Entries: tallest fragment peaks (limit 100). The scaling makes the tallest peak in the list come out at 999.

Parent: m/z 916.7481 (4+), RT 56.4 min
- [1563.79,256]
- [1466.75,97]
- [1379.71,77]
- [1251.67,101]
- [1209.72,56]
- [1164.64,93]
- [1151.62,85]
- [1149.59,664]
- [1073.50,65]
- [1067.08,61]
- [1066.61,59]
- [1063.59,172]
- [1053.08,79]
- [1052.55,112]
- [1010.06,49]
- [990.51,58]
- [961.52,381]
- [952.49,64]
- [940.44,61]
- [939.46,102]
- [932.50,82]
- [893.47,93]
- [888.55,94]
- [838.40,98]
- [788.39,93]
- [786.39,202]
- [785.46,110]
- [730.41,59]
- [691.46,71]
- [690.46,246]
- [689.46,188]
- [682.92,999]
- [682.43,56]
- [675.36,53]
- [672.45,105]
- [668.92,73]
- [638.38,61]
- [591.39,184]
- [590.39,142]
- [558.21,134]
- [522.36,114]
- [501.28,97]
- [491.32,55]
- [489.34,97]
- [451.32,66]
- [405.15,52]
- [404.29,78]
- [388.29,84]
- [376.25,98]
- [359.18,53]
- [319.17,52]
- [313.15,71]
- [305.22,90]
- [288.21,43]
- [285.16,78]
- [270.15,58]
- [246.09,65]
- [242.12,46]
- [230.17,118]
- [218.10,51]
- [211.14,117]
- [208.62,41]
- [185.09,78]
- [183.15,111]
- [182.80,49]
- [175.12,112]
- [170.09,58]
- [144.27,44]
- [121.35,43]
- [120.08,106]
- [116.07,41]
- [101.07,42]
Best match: [TMTpro]-VSFFFK[TMTpro]PSEEDPLVANVPLTYQVEGSR, probability 0.99
Mods: a TMTpro tag on the N-terminus and a TMTpro tag on K6 | Theoretical neutral mass: 3662.9481 Da | Precursor mass error: +4.1 ppm | Share of listed intensity explained: 43% | Bond coverage: 14 of 26 | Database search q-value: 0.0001 | Source protein: Phosphatidylinositol 3,4,5-trisphosphate-dependent Rac exchanger 2 protein (Prex2, Q3LAC4) | Protein positions: 1340-1366 | Observed mass: 3662.963 Da
Assigned peaks: 101.07 is imm(Q) | 120.08 is imm(F) | 175.12 is y1 | 285.16 is int(VAN) | 305.22 is tag ion | 319.17 is y3 | 404.29 is b1 | 491.32 is b2 | 558.21 is int(PSEED) | 638.38 is b3 | 682.92 is b6 2+ | 785.46 is b4 | 838.40 is y7 | 932.50 is b5 | 939.46 is y8 | 952.49 is b11-H2O 2+ | 961.52 is b11 2+ | 1052.55 is y9 | 1149.59 is y10 | 1151.62 is b15 2+

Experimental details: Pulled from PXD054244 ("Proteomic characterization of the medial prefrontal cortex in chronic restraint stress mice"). This sample is of Mus musculus origin. Recorded for this sample: material: medial prefrontal cortex. Protease: trypsin. Data acquired on Orbitrap Fusion Lumos.